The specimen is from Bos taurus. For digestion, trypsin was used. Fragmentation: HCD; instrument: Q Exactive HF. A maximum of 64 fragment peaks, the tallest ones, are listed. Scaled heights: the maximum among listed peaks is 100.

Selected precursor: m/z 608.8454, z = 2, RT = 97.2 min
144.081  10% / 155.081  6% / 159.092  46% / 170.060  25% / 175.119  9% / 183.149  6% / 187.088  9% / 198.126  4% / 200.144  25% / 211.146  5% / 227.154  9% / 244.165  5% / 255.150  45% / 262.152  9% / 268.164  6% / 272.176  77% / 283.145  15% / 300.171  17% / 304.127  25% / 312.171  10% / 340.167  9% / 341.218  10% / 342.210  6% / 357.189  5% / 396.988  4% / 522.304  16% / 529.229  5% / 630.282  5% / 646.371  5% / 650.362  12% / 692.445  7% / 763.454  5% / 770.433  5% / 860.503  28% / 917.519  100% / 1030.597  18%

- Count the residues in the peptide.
  10 amino acid residues.

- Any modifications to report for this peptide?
  The answer is no.

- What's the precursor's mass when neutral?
  1215.676 Da, obtained as 2 × (m/z − 1.00728).

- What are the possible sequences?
  WLGPLQFLSR (99%)

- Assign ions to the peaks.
  175.119 (y1); 262.152 (y2); 522.304 (y4); 650.362 (y5); 763.454 (y6); 860.503 (y7); 917.519 (y8); 1030.597 (y9); 300.171 (b2); 357.189 (b3); 272.176 (a2); 155.081 (internal GP); 183.149 (internal PL-CO); 211.146 (internal PL); 268.164 (internal LGP); 159.092 (imm W)

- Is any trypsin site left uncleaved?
  No missed sites.